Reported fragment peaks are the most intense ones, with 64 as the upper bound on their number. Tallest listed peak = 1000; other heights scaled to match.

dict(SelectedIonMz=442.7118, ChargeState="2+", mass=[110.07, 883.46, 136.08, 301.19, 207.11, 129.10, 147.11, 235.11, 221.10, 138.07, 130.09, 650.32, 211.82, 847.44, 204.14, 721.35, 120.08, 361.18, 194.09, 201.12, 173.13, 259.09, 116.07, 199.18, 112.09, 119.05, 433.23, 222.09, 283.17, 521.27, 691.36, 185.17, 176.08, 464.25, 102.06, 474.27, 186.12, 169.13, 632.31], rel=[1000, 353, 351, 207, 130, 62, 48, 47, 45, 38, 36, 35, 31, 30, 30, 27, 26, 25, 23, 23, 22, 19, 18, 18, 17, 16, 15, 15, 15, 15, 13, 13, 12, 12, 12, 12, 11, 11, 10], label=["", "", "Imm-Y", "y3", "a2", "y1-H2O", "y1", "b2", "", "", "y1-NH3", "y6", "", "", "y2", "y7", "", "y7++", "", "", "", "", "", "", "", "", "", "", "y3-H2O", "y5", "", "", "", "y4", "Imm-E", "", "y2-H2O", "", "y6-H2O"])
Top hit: YAEGYPGK (prob. 0.99)
Mods: none; Theoretical neutral mass: 883.4076 Da; Share of listed intensity explained: 38%; Bonds covered: 7 of 7; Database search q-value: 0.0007; Protein match: Serine hydroxymethyltransferase (glyA, P39148); Organism: Bacillus subtilis; Neutral mass: 883.409 Da

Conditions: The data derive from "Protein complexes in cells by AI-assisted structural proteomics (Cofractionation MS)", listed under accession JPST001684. The origin of the sample is Bacillus subtilis subsp. subtilis str. 168. Peptides were produced with trypsin as the protease. Tandem mass spectra were obtained on Q Exactive.